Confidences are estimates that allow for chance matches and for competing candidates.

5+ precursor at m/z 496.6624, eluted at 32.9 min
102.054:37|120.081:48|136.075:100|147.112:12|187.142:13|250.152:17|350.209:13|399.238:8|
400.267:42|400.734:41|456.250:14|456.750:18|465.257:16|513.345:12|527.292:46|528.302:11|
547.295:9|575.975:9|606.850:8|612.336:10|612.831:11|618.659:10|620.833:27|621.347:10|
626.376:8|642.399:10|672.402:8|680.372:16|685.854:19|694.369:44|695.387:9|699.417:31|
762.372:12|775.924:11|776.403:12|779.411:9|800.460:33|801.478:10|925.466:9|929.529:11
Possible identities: {"LREQVEERLSFYETGEIPRK": 0.99}
Elemental formula: C109H175N31O35
Taxon: Homo sapiens
Measured neutral mass: 2478.276 Da
Peak assignments: 147.112 y1; 400.267 y3; 513.345 y4; 642.399 y5; 699.417 y6; 350.209 y6(2+); 800.460 y7; 400.734 y7(2+); 465.257 y8(2+); 618.659 y15(3+); 399.238 b3; 527.292 b4; 620.833 b10(2+); 694.369 b11(2+); 456.250 y8-H2O(2+); 456.750 y8-NH3(2+); 685.854 b11-NH3(2+); 102.054 E immonium; 120.081 F immonium; 136.075 Y immonium

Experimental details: Species: Homo sapiens. The digestion used trypsin. Fragmentation used: HCD.